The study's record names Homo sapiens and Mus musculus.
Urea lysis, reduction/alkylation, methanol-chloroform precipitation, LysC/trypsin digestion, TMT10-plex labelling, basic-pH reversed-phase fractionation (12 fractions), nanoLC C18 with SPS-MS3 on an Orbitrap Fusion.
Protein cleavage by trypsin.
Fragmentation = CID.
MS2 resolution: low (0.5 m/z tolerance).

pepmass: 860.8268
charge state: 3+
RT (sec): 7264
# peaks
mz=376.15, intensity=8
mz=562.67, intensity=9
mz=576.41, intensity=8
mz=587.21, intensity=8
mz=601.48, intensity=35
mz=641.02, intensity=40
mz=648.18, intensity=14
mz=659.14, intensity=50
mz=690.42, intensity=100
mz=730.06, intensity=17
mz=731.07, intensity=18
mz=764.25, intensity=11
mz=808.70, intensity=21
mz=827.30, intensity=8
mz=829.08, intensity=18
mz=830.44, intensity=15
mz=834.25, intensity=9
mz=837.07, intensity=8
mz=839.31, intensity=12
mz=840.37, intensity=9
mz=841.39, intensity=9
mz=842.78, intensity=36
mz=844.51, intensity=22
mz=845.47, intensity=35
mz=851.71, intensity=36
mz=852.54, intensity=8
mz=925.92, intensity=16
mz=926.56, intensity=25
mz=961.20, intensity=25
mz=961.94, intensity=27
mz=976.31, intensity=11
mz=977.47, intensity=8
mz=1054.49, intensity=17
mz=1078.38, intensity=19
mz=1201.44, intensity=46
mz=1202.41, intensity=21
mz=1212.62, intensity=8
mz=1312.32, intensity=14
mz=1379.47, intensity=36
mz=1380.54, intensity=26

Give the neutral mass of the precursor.
Take the m/z, subtract 1.00728, multiply what remains by 3, and you get 2579.459 Da.

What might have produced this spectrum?
[+229.1629]-K[+229.1629]PIQEPEVPQMDAPSVK[+229.1629], firm

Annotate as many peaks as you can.
376.15 [y1], 576.41 [b6^2], 587.21 [b1], 601.48 [y9^2], 641.02 [b7^2], 659.14 [y4], 690.42 [b8^2], 730.06 [y5 or b9-H2O^2], 764.25 [y12^2], 827.30 [y6-H2O], 845.47 [y6], 925.92 [b12^2], 961.94 [b13^2], 976.31 [y7], 977.47 [y7 13C], 1054.49 [b5], 1201.44 [y9], 1202.41 [y9 13C], 1379.47 [b8], 1380.54 [b8 13C]

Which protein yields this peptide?
RalA-binding protein 1 (Ralbp1, Q62172, Mus musculus), residues 171 to 187.

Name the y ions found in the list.
y1, y4, y6, y7, y9 and y12.